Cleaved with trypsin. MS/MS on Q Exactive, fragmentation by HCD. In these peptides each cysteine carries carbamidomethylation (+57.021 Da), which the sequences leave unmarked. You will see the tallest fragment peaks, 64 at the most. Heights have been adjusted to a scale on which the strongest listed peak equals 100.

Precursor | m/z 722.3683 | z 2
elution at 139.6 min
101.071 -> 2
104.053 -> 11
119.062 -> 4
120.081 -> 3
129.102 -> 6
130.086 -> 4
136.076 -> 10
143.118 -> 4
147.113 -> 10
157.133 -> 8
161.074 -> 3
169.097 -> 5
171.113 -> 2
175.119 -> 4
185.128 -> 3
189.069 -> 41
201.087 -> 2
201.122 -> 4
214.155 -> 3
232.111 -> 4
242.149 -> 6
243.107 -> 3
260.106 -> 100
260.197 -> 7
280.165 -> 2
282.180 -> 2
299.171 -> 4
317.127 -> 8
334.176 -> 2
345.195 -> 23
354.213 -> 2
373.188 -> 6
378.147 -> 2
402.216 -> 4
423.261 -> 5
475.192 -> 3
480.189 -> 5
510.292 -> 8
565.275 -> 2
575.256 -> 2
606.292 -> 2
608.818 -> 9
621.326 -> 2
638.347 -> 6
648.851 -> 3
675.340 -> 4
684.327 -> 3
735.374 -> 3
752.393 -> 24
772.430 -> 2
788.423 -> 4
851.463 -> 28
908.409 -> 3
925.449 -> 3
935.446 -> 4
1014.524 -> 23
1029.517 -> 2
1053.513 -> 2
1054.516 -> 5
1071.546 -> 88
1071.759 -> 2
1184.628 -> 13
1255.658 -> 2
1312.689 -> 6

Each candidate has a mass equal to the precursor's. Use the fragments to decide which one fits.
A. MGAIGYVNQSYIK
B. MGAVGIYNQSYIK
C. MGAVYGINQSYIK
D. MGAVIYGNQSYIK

Choice A, MGAIGYVNQSYIK. In terms of matched b and y ions, the counts are 15 for A, 11 for B, 11 for C and 11 for D.

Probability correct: 99%
Fragment matches:
147.113 → y1
260.197 → y2
423.261 → y3
510.292 → y4
638.347 → y5
752.393 → y6
851.463 → y7
1014.524 → y8
1071.546 → y9
1184.628 → y10
1255.658 → y11
1312.689 → y12
189.069 → b2
260.106 → b3
373.188 → b4
129.102 → y1-18
130.086 → y1-17
621.326 → y5-17
1054.516 → y9-17
161.074 → a2
232.111 → a3
345.195 → a4
143.118 → internal IG-28
157.133 → internal AI-28
171.113 → internal IG
185.128 → internal AI
242.149 → internal GAI
243.107 → internal NQ
299.171 → internal GAIG
334.176 → internal IGY
101.071 → imm. Q
104.053 → imm. M
136.076 → imm. Y